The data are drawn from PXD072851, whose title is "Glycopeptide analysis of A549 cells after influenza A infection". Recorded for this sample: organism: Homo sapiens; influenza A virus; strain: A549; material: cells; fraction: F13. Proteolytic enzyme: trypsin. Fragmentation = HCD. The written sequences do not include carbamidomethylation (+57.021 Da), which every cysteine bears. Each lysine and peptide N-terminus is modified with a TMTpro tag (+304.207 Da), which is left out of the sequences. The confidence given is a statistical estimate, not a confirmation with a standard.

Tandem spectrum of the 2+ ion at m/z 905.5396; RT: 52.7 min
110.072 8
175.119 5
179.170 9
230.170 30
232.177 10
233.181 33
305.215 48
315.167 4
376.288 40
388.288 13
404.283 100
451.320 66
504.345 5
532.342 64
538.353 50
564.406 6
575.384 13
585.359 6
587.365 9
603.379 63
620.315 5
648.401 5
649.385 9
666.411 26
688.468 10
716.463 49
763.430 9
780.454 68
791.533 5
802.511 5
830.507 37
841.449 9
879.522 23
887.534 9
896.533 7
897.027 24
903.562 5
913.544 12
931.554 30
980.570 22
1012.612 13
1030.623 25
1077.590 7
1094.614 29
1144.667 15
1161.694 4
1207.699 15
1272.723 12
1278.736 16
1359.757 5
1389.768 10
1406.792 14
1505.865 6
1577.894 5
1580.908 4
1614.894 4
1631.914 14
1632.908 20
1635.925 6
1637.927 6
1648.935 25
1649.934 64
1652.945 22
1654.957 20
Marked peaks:
- 451.32: y1
- 538.35: y2
- 666.41: y3
- 780.45: y4
- 879.52: y5
- 980.57: y6
- 1094.61: y7
- 1207.70: y8
- 1278.74: y9
- 1406.79: y10
- 404.28: b1
- 532.34: b2
- 603.38: b3
- 716.46: b4
- 830.51: b5
- 931.55: b6
- 1030.62: b7
- 1144.67: b8
- 1272.72: b9
- 1359.76: b10
- 648.40: y3-H2O
- 649.39: y3-NH3
- 763.43: y4-NH3
- 1077.59: y7-NH3
- 1389.77: y10-NH3
- 913.54: b6-H2O
- 1012.61: b7-H2O
- 376.29: a1
- 504.35: a2
- 575.38: a3
- 688.47: a4
- 802.51: a5
- 903.56: a6
- 896.53: prec-H2O²⁺
- 897.03: prec-NH3²⁺
- 315.17: internal NTV
- 305.22: tag ion
Call: VQALNTVNQSK
Posterior probability: 99%
PTMs: only the fixed ones
Molecular formula: C66[13C]14H138N18[15N]4O24
Precursor error: +2.3 ppm
Explained intensity: 73%
Protein's organism: Homo sapiens
Precursor neutral mass: 1809.065 Da
Order taken from the database: none